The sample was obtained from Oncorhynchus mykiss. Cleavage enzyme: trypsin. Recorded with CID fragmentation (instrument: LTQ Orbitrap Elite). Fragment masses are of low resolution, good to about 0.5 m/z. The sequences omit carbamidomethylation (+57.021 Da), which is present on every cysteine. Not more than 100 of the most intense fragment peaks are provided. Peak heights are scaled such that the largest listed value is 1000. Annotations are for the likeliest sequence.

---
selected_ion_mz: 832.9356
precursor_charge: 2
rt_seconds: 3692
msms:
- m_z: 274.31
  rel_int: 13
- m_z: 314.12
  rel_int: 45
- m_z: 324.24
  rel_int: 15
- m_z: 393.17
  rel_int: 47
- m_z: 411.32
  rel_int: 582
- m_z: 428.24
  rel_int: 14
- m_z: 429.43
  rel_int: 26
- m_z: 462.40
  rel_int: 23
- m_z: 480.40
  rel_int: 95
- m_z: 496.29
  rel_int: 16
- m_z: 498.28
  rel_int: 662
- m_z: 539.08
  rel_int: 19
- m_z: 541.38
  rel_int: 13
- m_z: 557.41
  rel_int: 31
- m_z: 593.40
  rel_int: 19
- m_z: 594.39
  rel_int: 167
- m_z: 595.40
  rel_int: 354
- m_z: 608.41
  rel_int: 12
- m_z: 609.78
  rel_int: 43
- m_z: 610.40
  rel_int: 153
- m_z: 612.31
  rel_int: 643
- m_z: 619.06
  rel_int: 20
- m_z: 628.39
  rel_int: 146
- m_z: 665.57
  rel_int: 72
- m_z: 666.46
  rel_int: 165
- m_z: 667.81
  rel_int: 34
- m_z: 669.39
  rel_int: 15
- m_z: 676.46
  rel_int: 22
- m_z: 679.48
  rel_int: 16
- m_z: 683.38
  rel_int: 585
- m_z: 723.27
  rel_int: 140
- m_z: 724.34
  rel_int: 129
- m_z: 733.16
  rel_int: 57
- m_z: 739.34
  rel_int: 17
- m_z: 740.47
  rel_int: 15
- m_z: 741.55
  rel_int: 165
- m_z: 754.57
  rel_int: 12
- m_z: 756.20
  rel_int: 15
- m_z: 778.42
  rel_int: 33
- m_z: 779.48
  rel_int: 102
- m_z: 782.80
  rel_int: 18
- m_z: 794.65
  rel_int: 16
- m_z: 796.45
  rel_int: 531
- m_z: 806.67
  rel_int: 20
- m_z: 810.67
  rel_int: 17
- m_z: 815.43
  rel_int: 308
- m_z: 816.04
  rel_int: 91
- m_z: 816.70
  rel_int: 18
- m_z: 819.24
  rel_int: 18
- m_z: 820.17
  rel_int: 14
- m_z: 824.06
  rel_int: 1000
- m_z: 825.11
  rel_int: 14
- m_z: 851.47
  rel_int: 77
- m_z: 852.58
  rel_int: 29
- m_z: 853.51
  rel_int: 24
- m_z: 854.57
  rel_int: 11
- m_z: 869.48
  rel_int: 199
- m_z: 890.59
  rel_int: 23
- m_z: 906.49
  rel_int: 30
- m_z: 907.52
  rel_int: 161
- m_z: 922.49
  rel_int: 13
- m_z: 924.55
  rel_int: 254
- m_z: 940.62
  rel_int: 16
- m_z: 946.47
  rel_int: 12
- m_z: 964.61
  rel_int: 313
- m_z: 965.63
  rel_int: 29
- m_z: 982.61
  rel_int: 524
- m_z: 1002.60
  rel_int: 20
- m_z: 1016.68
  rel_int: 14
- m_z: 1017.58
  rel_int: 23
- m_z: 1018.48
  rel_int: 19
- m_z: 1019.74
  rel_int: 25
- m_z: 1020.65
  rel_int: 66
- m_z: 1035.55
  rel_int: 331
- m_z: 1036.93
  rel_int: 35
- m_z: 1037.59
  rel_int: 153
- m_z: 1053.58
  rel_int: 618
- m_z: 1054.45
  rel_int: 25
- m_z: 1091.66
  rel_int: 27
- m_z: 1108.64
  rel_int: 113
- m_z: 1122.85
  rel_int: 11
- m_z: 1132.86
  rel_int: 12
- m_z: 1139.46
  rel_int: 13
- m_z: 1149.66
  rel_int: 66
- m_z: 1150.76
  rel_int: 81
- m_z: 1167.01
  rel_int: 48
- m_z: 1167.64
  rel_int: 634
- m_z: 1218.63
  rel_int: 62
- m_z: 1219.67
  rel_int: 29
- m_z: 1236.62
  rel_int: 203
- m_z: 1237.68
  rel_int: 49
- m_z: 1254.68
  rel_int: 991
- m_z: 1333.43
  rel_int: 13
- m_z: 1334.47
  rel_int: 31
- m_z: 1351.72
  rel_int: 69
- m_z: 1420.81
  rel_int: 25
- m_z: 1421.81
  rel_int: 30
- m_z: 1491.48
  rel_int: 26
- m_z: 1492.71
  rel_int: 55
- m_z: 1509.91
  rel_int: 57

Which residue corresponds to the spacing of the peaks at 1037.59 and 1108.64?
The observed gap, 71.05, agrees with the residue mass of alanine (A), 71.04.

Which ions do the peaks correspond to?
- 498.28: y5
- 612.31: y6
- 683.38: y7
- 796.45: y8
- 924.55: y9
- 1037.59: y10
- 1108.64: y11
- 1236.62: y12
- 676.46: y13++
- 733.16: y14++
- 429.43: b4
- 557.41: b5
- 628.39: b6
- 741.55: b7
- 869.48: b8
- 982.61: b9
- 1053.58: b10
- 1167.64: b11
- 1254.68: b12
- 1509.91: b15
- 393.17: y4-H2O
- 594.39: y6-H2O
- 778.42: y8-H2O
- 779.48: y8-NH3
- 906.49: y9-H2O
- 907.52: y9-NH3
- 1020.65: y10-NH3
- 1091.66: y11-NH3
- 1218.63: y12-H2O
- 610.40: b6-H2O
- 851.47: b8-H2O
- 964.61: b9-H2O
- 1035.55: b10-H2O
- 1149.66: b11-H2O
- 1150.76: b11-NH3
- 1420.81: b14-H2O
- 1421.81: b14-NH3
- 411.32: y4 or b4-H2O
- 824.06: parent-H2O++
- 1054.45: b10 iso1

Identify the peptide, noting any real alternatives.
SIIDQALQLANSPSAH
How sure: 99%